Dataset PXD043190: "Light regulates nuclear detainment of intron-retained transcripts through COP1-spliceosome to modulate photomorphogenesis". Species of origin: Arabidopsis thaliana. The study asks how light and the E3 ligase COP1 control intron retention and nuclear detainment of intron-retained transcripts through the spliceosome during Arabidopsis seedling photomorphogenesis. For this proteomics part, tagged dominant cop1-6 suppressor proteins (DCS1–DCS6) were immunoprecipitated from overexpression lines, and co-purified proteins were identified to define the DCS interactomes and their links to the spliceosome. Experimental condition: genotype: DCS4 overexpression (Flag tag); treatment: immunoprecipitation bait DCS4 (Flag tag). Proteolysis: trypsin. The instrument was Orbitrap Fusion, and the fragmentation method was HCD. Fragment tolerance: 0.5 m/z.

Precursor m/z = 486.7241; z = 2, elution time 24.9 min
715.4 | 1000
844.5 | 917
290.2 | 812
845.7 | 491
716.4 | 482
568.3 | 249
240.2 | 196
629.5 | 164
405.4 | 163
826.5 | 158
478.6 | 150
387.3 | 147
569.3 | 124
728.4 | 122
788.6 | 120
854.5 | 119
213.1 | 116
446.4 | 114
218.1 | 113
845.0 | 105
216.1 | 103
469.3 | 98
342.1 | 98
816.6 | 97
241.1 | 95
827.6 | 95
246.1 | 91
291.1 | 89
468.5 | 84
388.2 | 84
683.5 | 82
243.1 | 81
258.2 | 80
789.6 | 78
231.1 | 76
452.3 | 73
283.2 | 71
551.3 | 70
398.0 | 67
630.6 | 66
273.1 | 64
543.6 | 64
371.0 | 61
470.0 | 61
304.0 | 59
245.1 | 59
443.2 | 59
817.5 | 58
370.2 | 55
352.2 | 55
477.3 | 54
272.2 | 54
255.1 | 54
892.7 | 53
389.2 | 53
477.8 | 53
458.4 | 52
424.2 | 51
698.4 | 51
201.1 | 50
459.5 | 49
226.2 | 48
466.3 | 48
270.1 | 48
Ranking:
1. KEFYDDR	secure, 99%
Molecular formula: C43H61N11O15; Precursor mass error: -1.2 ppm; Intensity explained: 49%; Bonds covered: 3 of 6; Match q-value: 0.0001; Precursor neutral mass: 971.434 Da; Order not shown by the fragments: F3-D5, D6-R7
Ions assigned: {"y5": 715.4, "y6": 844.5, "y2": 290.2, "y5 13C": 716.4, "y4 or b4": 568.3, "b2-H2O": 240.2, "b3 or y3": 405.4, "y3-H2O or b3-H2O": 387.3, "b5": 683.5, "b2": 258.2, "y2-NH3": 273.1, "y2-H2O": 272.2, "precursor-H2O²⁺": 477.8, "y5-NH3": 698.4}